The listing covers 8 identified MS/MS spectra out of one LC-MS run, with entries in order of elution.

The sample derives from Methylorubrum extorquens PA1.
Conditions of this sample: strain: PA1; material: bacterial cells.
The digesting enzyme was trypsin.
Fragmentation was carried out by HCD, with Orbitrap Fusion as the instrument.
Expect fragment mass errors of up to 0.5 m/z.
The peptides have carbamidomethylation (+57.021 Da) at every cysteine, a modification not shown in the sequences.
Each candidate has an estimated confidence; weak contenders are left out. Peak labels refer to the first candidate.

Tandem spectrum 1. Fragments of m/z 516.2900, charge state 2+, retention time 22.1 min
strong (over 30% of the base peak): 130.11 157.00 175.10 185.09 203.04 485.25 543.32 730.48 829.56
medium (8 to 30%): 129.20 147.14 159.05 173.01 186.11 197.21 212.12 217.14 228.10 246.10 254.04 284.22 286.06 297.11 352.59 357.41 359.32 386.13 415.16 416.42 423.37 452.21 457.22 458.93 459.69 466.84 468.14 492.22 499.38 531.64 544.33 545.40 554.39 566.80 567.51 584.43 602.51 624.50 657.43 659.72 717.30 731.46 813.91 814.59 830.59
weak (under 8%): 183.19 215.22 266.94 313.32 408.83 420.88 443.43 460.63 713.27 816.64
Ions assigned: {"147.14": "y(1) +K", "246.10": "y(2) +V", "416.42": "y(4) +AV", "545.40": "y(5) +E", "730.48": "y(7) +GQ", "829.56": "y(8) +V", "203.04": "b(2) +TT", "359.32": "b(4) +VG", "129.20": "y(1)-H2O", "130.11": "y(1)-NH3", "185.09": "b(2)-H2O", "284.22": "b(3)-H2O", "175.10": "a(2)", "731.46": "y(7) iso1", "830.59": "y(8) iso1"}
Best match: TTVGQEAVVK (very high, 99%)

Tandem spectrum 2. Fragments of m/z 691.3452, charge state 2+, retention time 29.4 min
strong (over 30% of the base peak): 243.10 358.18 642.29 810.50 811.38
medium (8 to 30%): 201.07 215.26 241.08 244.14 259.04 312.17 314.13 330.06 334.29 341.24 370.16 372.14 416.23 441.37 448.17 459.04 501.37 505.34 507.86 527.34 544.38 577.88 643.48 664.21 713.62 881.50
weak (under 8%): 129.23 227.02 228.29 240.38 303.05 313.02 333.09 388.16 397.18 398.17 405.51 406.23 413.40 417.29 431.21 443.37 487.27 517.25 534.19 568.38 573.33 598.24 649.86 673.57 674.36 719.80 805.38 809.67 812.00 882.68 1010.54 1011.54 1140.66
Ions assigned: {"416.23": "y(4)", "642.29": "y(6) +PE", "810.50": "y(8) +PA", "881.50": "y(9) +A", "441.37": "y(9)^2+", "1010.54": "y(10) +E", "243.10": "b(2) +IE", "372.14": "b(3) +E", "501.37": "b(4) +E", "398.17": "y(4)-H2O", "527.34": "y(5)-H2O", "215.26": "a(2)", "417.29": "y(4) iso1", "643.48": "y(6) iso1", "811.38": "y(8) iso1", "882.68": "y(9) iso1"}
Best match: IEEEAPAPEPATK (very high, 99%)

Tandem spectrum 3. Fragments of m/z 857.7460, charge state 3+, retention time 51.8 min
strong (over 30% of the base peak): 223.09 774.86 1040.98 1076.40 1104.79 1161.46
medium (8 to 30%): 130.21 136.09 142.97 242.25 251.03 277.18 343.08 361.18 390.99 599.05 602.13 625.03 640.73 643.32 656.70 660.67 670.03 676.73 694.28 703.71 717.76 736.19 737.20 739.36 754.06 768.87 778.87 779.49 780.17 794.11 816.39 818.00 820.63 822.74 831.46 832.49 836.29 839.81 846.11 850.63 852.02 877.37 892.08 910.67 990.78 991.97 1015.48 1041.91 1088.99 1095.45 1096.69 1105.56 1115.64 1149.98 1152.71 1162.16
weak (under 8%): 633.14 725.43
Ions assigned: {"1015.48": "y(8)", "676.73": "y(11)^2+ +AQH", "831.46": "y(14)^2+ +RPG", "1040.98": "y(18)^2+", "694.28": "y(18)^3+", "1076.40": "y(19)^2+ +A", "1104.79": "y(20)^2+ +G", "1161.46": "y(21)^2+ +L", "774.86": "y(21)^3+", "251.03": "b(2) +SY", "778.87": "b(15)^2+", "277.18": "y(2)-NH3", "633.14": "b(18)-H2O^3+", "223.09": "a(2)", "1152.71": "y(9) or y(21)-NH3^2+", "852.02": "p-H2O^3+", "136.09": "imm(Y)"}
Best match: SYLGATSTERPGAQHMLNAEYFK (high, 90%)

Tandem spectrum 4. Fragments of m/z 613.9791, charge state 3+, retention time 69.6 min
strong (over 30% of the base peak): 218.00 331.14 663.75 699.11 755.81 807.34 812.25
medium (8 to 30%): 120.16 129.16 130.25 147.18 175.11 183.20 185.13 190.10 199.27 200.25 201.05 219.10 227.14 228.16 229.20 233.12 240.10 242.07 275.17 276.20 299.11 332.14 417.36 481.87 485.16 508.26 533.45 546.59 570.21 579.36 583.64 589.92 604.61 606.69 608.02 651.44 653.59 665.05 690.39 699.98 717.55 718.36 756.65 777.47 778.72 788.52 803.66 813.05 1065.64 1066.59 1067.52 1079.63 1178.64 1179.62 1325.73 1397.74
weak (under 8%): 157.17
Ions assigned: {"147.18": "y(1) +K", "275.17": "y(2) +K", "777.47": "y(6)", "1065.64": "y(8) +CQ", "533.45": "y(8)^2+", "1178.64": "y(9) +L", "589.92": "y(9)^2+", "1325.73": "y(10) +F", "663.75": "y(10)^2+", "699.11": "y(11)^2+ +A", "755.81": "y(12)^2+ +I", "812.25": "y(13)^2+ +L", "218.00": "b(2) +GC", "331.14": "b(3) +L", "157.17": "b(3)-H2O^2+", "190.10": "a(2)", "690.39": "y(5) or b(12)^2+", "608.02": "p-H2O^3+", "120.16": "imm(F)"}
Best match: GCLIAFLCQSQTWKK (very high, 99%)

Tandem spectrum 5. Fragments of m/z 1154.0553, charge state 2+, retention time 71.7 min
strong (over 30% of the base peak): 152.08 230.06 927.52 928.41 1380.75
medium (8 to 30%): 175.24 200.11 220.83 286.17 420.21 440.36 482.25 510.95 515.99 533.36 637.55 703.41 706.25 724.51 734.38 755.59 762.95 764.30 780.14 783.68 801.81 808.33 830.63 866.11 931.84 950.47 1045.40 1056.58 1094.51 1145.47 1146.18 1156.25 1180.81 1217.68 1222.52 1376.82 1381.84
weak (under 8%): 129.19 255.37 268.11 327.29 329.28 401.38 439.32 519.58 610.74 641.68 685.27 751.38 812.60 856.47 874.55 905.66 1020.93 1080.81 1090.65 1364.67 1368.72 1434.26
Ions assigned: {"175.24": "y(1) +R", "1217.68": "y(11)", "1380.75": "y(12) +Y", "1020.93": "y(18)^2+", "268.11": "b(2) +(pyro)-QR", "812.60": "b(7)", "927.52": "b(8) +D", "1090.65": "b(9) +Y", "286.17": "y(2)-NH3", "928.41": "b(8) iso1", "1381.84": "y(12) iso1"}
Best match: (pyro)-QRYGLPNDYPMVAPNYAAQR (high, 90%)

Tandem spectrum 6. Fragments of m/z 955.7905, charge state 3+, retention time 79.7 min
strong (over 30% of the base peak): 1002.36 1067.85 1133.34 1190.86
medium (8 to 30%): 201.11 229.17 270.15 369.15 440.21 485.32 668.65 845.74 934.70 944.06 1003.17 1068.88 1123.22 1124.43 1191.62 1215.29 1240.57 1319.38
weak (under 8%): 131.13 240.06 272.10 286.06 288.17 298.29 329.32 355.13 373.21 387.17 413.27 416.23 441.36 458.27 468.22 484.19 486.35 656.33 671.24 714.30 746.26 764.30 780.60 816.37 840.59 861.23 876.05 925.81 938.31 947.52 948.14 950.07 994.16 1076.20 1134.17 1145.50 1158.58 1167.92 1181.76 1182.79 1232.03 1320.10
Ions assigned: {"272.10": "y(2) +PR", "485.32": "y(4) +GR", "845.74": "y(14)^2+", "1002.36": "y(17)^2+ +PTD", "668.65": "y(17)^3+", "1067.85": "y(18)^2+ +M", "1133.34": "y(19)^2+ +M", "1240.57": "y(21)^2+ +VD", "1319.38": "y(23)^2+ +GT", "229.17": "b(2) +VE", "286.06": "b(3) +G", "387.17": "b(4) +T", "1145.50": "y(10)-H2O", "369.15": "b(4)-H2O", "714.30": "b(7)-H2O", "201.11": "a(2)", "458.27": "a(5)", "1190.86": "y(20)^2+ or b(21)^2+"}
Best match: VEGTVDMMPTDLIYHTYLGEDGRPR (high, 90%)

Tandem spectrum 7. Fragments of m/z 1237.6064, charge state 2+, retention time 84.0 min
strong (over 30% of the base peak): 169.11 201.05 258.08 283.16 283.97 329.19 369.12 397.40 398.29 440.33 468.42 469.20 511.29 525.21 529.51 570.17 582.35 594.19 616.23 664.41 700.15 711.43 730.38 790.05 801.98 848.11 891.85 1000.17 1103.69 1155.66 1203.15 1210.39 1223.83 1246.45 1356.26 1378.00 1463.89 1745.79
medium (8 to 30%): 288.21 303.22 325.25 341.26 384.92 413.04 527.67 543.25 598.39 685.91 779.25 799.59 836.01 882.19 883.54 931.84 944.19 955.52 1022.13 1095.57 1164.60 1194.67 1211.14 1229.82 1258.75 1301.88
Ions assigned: {"283.97": "y(3) +PAP", "397.40": "y(4) +L", "1745.79": "y(17)", "258.08": "b(3) +ADA", "329.19": "b(4) +A", "616.23": "b(7) +AES", "511.29": "b(6)-H2O", "598.39": "b(7)-H2O", "711.43": "b(8)-H2O", "169.11": "b(2)-H2O or y(2)-H2O"}
Best match: ADAAAESLPSTDAVLDGQHVELPAP (high, 90%)

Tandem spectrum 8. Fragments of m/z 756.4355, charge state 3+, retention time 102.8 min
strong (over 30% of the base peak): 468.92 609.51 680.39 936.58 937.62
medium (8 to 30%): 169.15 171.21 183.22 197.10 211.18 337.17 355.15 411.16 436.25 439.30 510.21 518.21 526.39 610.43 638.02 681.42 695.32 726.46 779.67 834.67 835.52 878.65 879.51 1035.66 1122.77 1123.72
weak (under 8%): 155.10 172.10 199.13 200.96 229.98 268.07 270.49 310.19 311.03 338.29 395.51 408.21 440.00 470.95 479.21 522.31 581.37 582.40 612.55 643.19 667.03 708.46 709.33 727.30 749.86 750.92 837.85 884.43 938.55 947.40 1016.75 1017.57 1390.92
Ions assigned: {"310.19": "y(2) +YK", "411.16": "y(3) +T", "526.39": "y(4) +D", "726.46": "y(6) +SI", "936.58": "y(8) +PI", "468.92": "y(8)^2+", "1035.66": "y(9) +V", "1122.77": "y(10) +S", "695.32": "y(13)^2+ +PGL", "199.13": "b(2) +VV", "878.65": "b(9)", "1017.57": "y(9)-H2O", "638.02": "y(12)-H2O^2+", "171.21": "a(2)", "779.67": "a(8)", "609.51": "a(6) or y(11)-H2O^2+", "727.30": "y(6) iso1", "879.51": "b(9) iso1", "937.62": "y(8) iso1"}
Best match: VVPVIEAVAPGLSVPISIDTYK (very high, 99%)